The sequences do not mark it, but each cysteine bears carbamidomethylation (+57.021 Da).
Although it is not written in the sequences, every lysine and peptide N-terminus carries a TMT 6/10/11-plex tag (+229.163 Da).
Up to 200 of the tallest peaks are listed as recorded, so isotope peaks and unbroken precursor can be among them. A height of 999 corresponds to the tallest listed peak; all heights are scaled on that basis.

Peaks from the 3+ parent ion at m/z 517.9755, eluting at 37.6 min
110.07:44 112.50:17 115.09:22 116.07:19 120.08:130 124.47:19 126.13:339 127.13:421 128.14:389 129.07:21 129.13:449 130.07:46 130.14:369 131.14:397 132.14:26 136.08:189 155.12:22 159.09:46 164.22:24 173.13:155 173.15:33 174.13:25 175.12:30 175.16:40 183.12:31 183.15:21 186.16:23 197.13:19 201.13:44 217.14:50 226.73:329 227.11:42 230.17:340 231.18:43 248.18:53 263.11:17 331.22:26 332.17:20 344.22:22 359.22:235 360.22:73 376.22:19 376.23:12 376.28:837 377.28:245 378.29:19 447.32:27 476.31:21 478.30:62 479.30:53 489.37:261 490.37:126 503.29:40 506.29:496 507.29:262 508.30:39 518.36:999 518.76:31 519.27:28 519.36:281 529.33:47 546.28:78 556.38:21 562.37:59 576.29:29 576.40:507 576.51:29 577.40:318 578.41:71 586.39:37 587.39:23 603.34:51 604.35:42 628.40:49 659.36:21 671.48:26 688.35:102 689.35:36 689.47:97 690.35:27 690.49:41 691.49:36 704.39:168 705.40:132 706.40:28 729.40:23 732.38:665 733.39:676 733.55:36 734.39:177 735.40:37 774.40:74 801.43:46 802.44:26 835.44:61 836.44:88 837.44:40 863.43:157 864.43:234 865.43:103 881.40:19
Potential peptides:
  EFPEMLSIK | 99%
Mods: only the fixed ones
Molecular formula: C66[13C]8H120N12[15N]2O19S
Calculated mass: 1550.8784 Da
Mass error: +16.9 ppm
Explained intensity: 62%
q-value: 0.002
Precursor neutral mass: 1550.905 Da
Annotation:
ion	m/z
F immonium	120.08
tag reporter	126.13
tag reporter	127.13
tag reporter	128.14
tag reporter	129.13
tag reporter	130.14
tag reporter	131.14
tag reporter isotope	132.14
LS-CO internal	173.13
LS-CO internal isotope	174.13
LS-H2O internal	183.12
LS internal	201.13
PE internal	227.11
cleaved tag	230.17
cleaved tag isotope	231.18
a1	331.22
MLS internal	332.17
b1	359.22
b1 isotope	360.22
y1	376.28
y1 isotope	377.28
y1 2nd isotope	378.29
a2	478.30
y2	489.37
y2 isotope	490.37
b2	506.29
b2 isotope	507.29
b2 2nd isotope	508.30
y3	576.40
y3 isotope	577.40
y3 2nd isotope	578.41
b3	603.34
b3 isotope	604.35
y4-H2O	671.48
a4	704.39
a4 isotope	705.40
a4 2nd isotope	706.40
b4	732.38
a5	835.44
b5	863.43

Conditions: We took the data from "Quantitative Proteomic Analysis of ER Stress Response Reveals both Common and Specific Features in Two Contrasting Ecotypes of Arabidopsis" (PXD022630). The material is from Arabidopsis thaliana. Peptides were produced with trypsin as the protease. For these measurements the instrument was Q Exactive and fragmentation was done by HCD.